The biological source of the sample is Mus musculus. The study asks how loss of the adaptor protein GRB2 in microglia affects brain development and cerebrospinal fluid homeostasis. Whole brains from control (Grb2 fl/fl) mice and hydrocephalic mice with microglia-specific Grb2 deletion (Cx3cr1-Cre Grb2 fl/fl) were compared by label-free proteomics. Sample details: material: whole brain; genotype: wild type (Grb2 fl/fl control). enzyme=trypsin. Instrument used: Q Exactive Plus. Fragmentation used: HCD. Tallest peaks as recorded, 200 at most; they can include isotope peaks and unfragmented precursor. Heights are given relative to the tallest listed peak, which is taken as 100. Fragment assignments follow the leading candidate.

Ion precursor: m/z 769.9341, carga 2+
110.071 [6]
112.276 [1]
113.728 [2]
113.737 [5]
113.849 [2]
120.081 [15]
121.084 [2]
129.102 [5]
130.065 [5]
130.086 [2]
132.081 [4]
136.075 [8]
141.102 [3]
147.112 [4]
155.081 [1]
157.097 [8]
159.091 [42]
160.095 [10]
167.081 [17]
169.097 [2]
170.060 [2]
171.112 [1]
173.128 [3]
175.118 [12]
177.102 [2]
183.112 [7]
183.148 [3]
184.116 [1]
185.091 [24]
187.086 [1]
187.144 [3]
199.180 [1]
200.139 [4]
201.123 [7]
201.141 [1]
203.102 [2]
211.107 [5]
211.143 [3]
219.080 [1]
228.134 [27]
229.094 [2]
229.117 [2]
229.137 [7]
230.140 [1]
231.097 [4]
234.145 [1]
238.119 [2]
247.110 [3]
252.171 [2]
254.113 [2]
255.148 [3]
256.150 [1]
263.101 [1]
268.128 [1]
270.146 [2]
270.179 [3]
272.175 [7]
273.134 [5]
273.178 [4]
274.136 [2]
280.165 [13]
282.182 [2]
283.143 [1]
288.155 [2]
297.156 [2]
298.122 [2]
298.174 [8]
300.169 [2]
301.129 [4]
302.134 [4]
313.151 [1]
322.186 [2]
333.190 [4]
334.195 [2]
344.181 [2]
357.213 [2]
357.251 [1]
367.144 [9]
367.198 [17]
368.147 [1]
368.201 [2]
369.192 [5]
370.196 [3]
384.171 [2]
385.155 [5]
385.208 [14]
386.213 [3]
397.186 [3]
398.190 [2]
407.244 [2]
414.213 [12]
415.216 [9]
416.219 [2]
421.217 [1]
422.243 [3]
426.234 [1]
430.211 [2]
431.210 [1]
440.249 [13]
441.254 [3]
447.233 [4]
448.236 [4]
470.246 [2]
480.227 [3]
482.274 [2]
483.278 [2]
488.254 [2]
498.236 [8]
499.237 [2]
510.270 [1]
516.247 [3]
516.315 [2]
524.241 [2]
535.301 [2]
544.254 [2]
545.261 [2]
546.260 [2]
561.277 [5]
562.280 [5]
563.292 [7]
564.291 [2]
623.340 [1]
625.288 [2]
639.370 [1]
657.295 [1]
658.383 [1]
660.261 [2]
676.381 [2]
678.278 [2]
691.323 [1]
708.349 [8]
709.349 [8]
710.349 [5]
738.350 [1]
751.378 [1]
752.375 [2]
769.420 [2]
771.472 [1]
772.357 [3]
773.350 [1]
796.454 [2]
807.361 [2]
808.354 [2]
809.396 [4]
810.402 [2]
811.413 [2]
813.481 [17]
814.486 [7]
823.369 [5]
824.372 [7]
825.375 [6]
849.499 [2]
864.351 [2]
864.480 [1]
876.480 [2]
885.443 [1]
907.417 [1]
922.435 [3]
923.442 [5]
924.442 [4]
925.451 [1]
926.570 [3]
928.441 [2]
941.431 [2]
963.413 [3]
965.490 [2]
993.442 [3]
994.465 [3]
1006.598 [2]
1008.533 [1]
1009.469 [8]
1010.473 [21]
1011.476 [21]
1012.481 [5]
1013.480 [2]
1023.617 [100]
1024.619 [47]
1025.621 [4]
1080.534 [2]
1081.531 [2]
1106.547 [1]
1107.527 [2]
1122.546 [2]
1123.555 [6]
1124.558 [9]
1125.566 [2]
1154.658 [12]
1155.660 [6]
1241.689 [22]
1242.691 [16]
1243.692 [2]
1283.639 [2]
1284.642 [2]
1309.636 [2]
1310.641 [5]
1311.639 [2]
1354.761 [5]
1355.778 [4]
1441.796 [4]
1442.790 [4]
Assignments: 175.118: y1 +R, 516.315: y4 +LLD, 813.481: y7 +PTV, 407.244: y7^2+, 926.570: y8 +L, 1023.617: y9 +P, 1154.658: y10 +M, 1241.689: y11 +S, 1354.761: y12 +I, 1441.796: y13 +S, 185.091: b2 +PS, 298.174: b3 +I, 385.208: b4 +S, 516.247: b5 +M, 796.454: y7-NH3, 1006.598: y9-NH3, 167.081: b2-H2O, 280.165: b3-H2O, 367.198: b4-H2O, 498.236: b5-H2O, 157.097: a2, 270.179: a3, 357.213: a4, 488.254: a5, 270.146: int. SIS-H2O, 288.155: int. SIS, 639.370: int. PTVLLD, 368.201: b4-H2O isotope, 386.213: b4 isotope, 499.237: b5-H2O isotope, 814.486: y7 isotope, 1024.619: y9 isotope, 1025.621: y9 2nd isotope, 1155.660: y10 isotope, 1242.691: y11 isotope, 1243.692: y11 2nd isotope, 1442.790: y13 isotope
Putative IDs:
* PSISMPLPTVLLDR | 99%
Mods: none
Precursor mass error: -0.1 ppm
Bonds covered: 9 of 13
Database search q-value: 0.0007
Source protein: DmX-like protein 2 (Dmxl2, Q8BPN8)
Measured neutral mass: 1537.854 Da